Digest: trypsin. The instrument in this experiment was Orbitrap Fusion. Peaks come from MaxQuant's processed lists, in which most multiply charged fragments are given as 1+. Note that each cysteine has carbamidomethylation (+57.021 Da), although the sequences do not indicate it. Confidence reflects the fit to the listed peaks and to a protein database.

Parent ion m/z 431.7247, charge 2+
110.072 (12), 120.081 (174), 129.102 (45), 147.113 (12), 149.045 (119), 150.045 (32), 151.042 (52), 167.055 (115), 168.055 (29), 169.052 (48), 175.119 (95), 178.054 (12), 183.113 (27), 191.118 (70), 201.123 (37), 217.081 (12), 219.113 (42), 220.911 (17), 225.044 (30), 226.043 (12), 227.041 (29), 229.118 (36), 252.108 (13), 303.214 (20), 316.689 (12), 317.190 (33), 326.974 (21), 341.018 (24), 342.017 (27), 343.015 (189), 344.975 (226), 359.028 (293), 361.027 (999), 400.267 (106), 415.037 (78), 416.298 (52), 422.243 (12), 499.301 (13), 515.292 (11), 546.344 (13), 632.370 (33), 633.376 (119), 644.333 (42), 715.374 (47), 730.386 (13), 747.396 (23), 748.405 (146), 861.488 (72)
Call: FAEDPKR (95%)
Precursor error: +0.4 ppm | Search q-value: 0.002 | Measured neutral mass: 861.435 Da | Cleavage: one end was not made by the enzyme
Ion assignments:
120.081  immonium F
400.267  y3
175.119  y1
191.118  a2
715.374  y6
644.333  y5
219.113  b2
303.214  y2
515.292  y4